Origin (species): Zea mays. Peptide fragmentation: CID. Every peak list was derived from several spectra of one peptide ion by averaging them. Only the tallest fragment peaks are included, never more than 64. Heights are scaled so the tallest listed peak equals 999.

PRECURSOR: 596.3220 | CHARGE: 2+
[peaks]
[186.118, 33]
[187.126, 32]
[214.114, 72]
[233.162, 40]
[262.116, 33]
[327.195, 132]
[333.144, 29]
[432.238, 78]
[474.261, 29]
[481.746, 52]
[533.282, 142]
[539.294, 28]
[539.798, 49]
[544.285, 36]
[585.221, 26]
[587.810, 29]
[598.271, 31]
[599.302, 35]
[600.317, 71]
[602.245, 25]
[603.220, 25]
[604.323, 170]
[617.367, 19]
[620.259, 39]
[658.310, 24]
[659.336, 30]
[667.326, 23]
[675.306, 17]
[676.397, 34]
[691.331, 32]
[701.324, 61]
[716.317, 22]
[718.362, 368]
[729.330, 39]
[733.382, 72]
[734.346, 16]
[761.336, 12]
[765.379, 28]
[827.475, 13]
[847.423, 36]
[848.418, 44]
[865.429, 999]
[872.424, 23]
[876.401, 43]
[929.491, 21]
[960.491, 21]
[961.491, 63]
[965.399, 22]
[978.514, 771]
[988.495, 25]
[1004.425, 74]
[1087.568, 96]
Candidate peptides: {"NVIFNATEGVK": 0.99}
Modified residues: none
Formula: C53H86N14O17
Intensity explained: 74%
Backbone bonds with an ion: 7 of 10
Matched peaks:
186.118 → a2
214.114 → b2
262.116 → int. FN
327.195 → b3
333.144 → int. FNA
432.238 → y4
474.261 → b4
533.282 → y5
539.294 → y10 2+
587.810 → parent-NH3 2+
604.323 → y6
659.336 → b6
701.324 → y7-NH3
718.362 → y7
847.423 → y8-H2O
848.418 → y8-NH3
865.429 → y8
872.424 → b8-NH3
960.491 → y9-H2O
961.491 → y9-NH3
978.514 → y9